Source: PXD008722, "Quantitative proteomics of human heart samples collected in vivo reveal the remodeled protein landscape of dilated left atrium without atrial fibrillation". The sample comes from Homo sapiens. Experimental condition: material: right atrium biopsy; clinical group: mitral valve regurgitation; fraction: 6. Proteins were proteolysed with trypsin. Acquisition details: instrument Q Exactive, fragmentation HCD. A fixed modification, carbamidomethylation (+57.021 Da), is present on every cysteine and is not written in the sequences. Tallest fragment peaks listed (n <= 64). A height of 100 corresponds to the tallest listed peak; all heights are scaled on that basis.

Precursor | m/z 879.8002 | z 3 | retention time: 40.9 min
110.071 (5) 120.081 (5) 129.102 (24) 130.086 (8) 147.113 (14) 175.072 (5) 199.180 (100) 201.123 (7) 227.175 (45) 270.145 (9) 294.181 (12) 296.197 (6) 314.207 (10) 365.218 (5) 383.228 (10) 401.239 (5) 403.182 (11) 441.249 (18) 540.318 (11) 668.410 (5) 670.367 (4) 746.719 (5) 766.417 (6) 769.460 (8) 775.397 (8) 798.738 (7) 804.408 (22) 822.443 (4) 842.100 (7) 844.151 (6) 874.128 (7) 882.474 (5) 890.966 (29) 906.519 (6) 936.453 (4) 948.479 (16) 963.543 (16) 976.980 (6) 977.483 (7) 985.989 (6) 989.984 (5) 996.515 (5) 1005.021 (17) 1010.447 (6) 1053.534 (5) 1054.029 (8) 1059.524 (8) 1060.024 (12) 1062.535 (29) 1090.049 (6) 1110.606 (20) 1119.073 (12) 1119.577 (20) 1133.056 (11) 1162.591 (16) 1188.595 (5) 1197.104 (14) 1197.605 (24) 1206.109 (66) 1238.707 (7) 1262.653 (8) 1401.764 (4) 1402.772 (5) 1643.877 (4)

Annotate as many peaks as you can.
147.113 (y1 +K) | 294.181 (y2 +F) | 441.249 (y3 +F) | 540.318 (y4 +V) | 668.410 (y5 +K) | 769.460 (y6 +T) | 906.519 (y7 +H) | 963.543 (y8 +G) | 1110.606 (y9 +F) | 1238.707 (y10 +K) | 1401.764 (y11 +Y) | 1643.877 (y13 +NQ) | 822.443 (y13^2) | 890.966 (y14^2 +H) | 948.479 (y15^2 +D) | 1005.021 (y16^2 +I) | 1062.535 (y17^2 +D) | 1119.073 (y18^2 +L) | 1162.591 (y19^2 +S) | 775.397 (y19^3) | 1206.109 (y20^2 +S) | 804.408 (y20^3) | 1262.653 (y21^2 +L) | 842.100 (y21^3) | 227.175 (b2 +LL) | 314.207 (b3 +S) | 401.239 (b4 +S) | 129.102 (y1-H2O) | 130.086 (y1-NH3) | 996.515 (y16-NH3^2) | 1053.534 (y17-H2O^2) | 1054.029 (y17-NH3^2) | 1197.104 (y20-H2O^2) | 1197.605 (y20-NH3^2) | 296.197 (b3-H2O) | 383.228 (b4-H2O) | 976.980 (b17-NH3^2) | 199.180 (a2) | 874.128 (prec-NH3^3) | 175.072 (int. SS) | 201.123 (int. LS) | 403.182 (int. SSLD) | 110.071 (H immonium) | 120.081 (F immonium) | 977.483 (b17-NH3^2 M+1) | 1119.577 (y18^2 M+1) | 1402.772 (y11 M+1)

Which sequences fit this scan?
LLSSLDIDHNQYKFGHTKVFFK (prob. 99%)